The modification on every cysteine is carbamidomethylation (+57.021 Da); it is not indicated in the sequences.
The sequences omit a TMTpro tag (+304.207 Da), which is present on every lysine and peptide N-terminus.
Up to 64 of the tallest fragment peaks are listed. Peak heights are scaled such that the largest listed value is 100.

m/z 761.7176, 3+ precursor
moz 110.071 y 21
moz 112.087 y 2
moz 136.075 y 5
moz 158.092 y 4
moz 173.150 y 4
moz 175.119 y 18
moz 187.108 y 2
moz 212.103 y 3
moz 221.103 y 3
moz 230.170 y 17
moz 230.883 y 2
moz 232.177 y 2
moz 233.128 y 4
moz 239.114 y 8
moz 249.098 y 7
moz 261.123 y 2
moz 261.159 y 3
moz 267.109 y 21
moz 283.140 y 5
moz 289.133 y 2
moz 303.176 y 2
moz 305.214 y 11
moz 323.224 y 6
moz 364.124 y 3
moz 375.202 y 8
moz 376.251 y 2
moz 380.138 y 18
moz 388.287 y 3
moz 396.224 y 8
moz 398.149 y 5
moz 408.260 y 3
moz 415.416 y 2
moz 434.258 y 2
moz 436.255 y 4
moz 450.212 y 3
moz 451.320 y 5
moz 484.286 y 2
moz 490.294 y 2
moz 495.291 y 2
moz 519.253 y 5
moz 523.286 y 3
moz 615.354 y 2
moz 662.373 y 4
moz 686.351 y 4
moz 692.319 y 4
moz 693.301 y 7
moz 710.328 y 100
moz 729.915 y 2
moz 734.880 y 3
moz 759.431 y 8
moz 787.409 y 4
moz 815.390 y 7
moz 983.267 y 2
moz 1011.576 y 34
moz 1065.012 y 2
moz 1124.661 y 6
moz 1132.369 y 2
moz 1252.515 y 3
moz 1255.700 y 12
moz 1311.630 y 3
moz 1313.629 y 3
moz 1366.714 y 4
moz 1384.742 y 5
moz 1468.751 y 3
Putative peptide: MSYEPNKDPYGSMR (confidence 0.99)
Modifications: only the fixed ones | Calculated mass: 2282.1321 Da | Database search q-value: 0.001 | Species: Mus musculus
What each peak is: 112.087 [R-NH3 immonium] | 136.075 [Y immonium] | 158.092 [y1-NH3+] | 175.119 [y1+] | 289.133 [y2-NH3+] | 305.214 [whole tag] | 408.260 [a1+] | 436.255 [b1+] | 450.212 [y4+] | 495.291 [a2+] | 523.286 [b2+] | 662.373 [internal NKD] | 686.351 [b3+] | 692.319 [y6-H2O+] | 693.301 [y6-NH3+] | 710.328 [y6+] | 734.880 [y10++] | 759.431 [internal PNKD] | 787.409 [b8++] | 815.390 [b4+] | 1468.751 [y10+]

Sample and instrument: Biological source: Mus musculus. Conditions of this sample: material: chondrocytes; extract: total protein (unenriched); fraction: 08. The peptides result from digestion with trypsin. Source instrument: Orbitrap Fusion Lumos.